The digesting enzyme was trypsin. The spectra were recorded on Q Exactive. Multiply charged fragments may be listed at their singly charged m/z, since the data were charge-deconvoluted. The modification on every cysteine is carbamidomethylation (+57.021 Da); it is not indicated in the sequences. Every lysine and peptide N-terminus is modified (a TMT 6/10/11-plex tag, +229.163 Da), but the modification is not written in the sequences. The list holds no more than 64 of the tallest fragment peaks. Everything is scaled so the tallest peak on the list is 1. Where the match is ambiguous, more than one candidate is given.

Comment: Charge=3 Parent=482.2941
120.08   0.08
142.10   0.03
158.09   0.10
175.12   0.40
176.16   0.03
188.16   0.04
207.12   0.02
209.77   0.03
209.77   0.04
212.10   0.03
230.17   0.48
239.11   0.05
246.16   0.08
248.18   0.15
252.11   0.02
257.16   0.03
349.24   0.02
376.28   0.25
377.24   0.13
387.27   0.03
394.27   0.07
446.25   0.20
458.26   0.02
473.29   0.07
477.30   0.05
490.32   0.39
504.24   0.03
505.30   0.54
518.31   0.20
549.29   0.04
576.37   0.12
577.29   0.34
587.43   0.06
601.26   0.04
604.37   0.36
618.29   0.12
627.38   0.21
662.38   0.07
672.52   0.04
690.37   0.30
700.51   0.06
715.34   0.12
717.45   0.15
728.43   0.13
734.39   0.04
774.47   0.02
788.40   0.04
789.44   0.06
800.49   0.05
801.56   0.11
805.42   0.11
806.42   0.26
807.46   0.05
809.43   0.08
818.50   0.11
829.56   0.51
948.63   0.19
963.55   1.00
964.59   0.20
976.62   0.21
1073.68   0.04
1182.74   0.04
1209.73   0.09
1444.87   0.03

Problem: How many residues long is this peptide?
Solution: It contains 8 residues.

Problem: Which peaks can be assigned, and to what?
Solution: 376.28 = y1, 490.32 = y2, 627.38 = y3, 728.43 = y4, 377.24 = b1, 505.30 = b2, 604.37 = b3, 717.45 = b4, 818.50 = b5, 473.29 = y2-NH3, 800.49 = b5-H2O, 349.24 = a1, 477.30 = a2, 576.37 = a3, 1444.87 = prec, 120.08 = imm F, 230.17 = cleaved tag

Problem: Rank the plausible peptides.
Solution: FQVITHNK
Match probability: 99%

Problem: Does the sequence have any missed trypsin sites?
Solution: Zero.

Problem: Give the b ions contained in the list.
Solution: b1, b2, b3, b4 and b5.